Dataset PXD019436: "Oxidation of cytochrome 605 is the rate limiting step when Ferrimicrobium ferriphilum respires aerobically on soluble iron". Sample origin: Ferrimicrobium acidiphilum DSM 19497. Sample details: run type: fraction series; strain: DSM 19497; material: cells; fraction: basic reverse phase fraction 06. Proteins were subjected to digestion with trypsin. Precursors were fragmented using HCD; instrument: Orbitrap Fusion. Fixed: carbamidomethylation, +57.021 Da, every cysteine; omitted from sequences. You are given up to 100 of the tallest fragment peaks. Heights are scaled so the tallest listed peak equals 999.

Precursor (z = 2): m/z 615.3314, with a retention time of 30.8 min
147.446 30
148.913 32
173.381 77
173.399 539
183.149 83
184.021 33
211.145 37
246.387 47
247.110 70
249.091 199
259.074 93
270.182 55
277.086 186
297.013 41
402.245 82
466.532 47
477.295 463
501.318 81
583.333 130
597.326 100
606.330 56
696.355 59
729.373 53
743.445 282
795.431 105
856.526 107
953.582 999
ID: M(+15.99)EPIELVVQR (99%)
PTMs: oxidation on M1; Chemical formula: C53H92N14O17S; Monoisotopic mass: 1228.6486 Da; Precursor mass error: -0.3 ppm; Share of listed intensity explained: 68%
Peak assignments:
402.25 y3
501.32 y4
743.45 y6
856.53 y7
953.58 y8
477.30 y8²⁺
277.09 b2
259.07 b2-H2O
249.09 a2
583.33 precursor-CH4SO²⁺
606.33 precursor-H2O²⁺
183.15 int PI-CO
211.15 int PI